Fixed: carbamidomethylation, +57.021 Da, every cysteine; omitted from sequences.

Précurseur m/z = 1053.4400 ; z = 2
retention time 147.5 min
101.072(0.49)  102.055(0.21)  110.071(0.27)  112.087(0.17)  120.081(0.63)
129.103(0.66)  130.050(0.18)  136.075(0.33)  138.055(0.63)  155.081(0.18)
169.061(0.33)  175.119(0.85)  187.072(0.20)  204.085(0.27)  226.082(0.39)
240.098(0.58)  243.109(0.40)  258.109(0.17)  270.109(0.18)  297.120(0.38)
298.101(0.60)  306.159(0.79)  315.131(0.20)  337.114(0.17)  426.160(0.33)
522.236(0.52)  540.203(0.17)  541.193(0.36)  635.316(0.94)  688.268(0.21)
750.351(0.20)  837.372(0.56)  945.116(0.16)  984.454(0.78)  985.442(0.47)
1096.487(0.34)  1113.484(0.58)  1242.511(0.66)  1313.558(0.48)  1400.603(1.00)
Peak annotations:
175.119,y(1)
306.159,y(2)
522.236,y(4)
635.316,y(5)
750.351,y(6)
837.372,y(7)
984.454,y(8)
1113.484,y(9)
1242.511,y(10)
1313.558,y(11)
1400.603,y(12)
187.072,b(2)
169.061,b(2)-H2O
298.101,b(3)-H2O
426.160,b(4)-H2O
540.203,b(5)-H2O
541.193,b(5)-NH3
688.268,b(6)-NH3
102.055,a(1)
240.098,internal-EQ-H2O
243.109,internal-QN
258.109,internal-EQ
297.120,internal-GEQ-H2O
315.131,internal-GEQ
101.072,Imm-Q
112.087,Imm-R-NH3
120.081,Imm-F
Candidates, best first:
1. EGEQNFSAEEFSDISEMR isolated at M+1: fairly confident
Chemical formula: C87H129N23O36S | Calculated monoisotopic mass: 2103.8691 Da | Explained intensity: 75% | Taxon: Homo sapiens | Neutral mass: 2104.865 Da (M+1 peak) | Residues whose order the peaks leave open: E1-G2, E3-F6, S15-E16

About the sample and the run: The sample under study is from Homo sapiens. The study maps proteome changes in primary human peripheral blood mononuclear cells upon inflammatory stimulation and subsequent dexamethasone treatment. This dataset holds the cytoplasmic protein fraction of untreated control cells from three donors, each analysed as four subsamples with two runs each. Sample conditions: material: peripheral blood mononuclear cells; treatment: untreated control; extract: cytoplasmic proteins; method: LC-MS/MS, Q Exactive. The digest was prepared with trypsin. Precursor fragmentation: HCD.